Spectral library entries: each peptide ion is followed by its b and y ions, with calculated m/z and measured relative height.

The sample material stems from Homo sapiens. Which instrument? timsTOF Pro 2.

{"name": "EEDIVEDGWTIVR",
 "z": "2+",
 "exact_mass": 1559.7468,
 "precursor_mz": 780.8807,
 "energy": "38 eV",
 "mz_array": [1302.669, 1187.642, 1074.558, 975.489, 846.447, 731.420, 715.314, 674.398, 586.272, 488.319, 487.203, 387.271, 374.119, 259.092],
 "intensity_array": [17, 27, 28, 99, 66, 100, 41, 32, 39, 36, 37, 37, 71, 70],
 "ion": ["y11", "y10", "y9", "y8", "y7", "y6", "b6", "y5", "b5", "y4", "b4", "y3", "b3", "b2"]}

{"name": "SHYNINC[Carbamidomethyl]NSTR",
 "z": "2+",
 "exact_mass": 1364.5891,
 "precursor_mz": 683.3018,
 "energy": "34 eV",
 "mz_array": [1141.505, 978.442, 864.399, 751.315, 615.289, 477.242, 388.162],
 "intensity_array": [66, 87, 65, 80, 100, 67, 69],
 "ion": ["y9", "y8", "y7", "y6", "b5", "y4", "b3"]}

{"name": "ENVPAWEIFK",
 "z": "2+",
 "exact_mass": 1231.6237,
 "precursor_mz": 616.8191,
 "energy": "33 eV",
 "mz_array": [989.545, 890.477, 793.424, 722.387, 536.308, 407.265, 343.161, 244.093],
 "intensity_array": [29, 96, 37, 50, 17, 64, 69, 100],
 "ion": ["y8", "y7", "y6", "y5", "y4", "y3", "b3", "b2"]}

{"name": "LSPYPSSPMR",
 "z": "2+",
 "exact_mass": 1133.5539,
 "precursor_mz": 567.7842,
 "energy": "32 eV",
 "mz_array": [934.445, 837.392, 829.409, 674.329, 577.276, 490.244, 403.212],
 "intensity_array": [52, 25, 50, 32, 39, 75, 100],
 "ion": ["y8", "y7", "b8", "y6", "y5", "y4", "y3"]}

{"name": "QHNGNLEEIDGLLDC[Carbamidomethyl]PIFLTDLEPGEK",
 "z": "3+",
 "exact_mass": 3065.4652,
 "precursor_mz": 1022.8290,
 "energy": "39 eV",
 "mz_array": [1358.720, 1319.129, 1148.583, 1090.028, 1035.485, 1033.486, 1016.501, 1001.515, 959.952, 922.401, 888.431, 854.883, 817.393, 787.383, 759.879, 717.355, 679.864, 672.356, 660.813, 575.760, 559.272, 430.230],
 "intensity_array": [11, 18, 39, 39, 64, 8, 42, 40, 73, 57, 55, 39, 40, 95, 39, 93, 60, 60, 100, 52, 60, 83],
 "ion": ["y12", "b23^2", "y10", "b19^2", "b9", "b18^2", "y18^2", "y9", "b17^2", "b8", "y8", "b15^2", "y14^2", "y7", "y13^2", "b13^2", "y12^2", "y6", "b12^2", "b10^2", "y5", "y4"]}

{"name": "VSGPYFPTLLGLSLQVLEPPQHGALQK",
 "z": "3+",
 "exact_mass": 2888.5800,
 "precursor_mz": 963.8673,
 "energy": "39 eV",
 "mz_array": [1251.673, 1193.678, 1132.604, 1120.144, 975.537, 964.552, 878.484, 651.314, 516.314, 504.245, 488.272],
 "intensity_array": [97, 85, 44, 48, 50, 83, 100, 56, 59, 79, 97],
 "ion": ["b24^2", "y22^2", "b11", "y21^2", "y9", "y18^2", "y8", "b6", "y5", "b5", "y9^2"]}

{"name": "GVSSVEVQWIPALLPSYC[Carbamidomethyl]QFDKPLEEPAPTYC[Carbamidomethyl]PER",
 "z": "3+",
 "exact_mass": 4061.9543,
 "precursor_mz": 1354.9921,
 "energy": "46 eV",
 "mz_array": [1489.707, 1479.821, 1405.662, 1292.578, 1219.541, 972.479, 786.399, 658.341],
 "intensity_array": [100, 30, 51, 52, 35, 44, 52, 20],
 "ion": ["y25^2", "b14", "y23^2", "y21^2", "y10", "b9", "b8", "b7"]}

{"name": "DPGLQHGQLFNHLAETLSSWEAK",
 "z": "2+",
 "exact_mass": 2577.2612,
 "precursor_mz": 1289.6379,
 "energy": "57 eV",
 "mz_array": [1485.733, 1457.728, 1121.547, 1093.542, 1050.510, 707.336, 705.331],
 "intensity_array": [92, 41, 53, 73, 80, 100, 69],
 "ion": ["y13", "b13", "y10", "b10", "y9", "y6", "b7"]}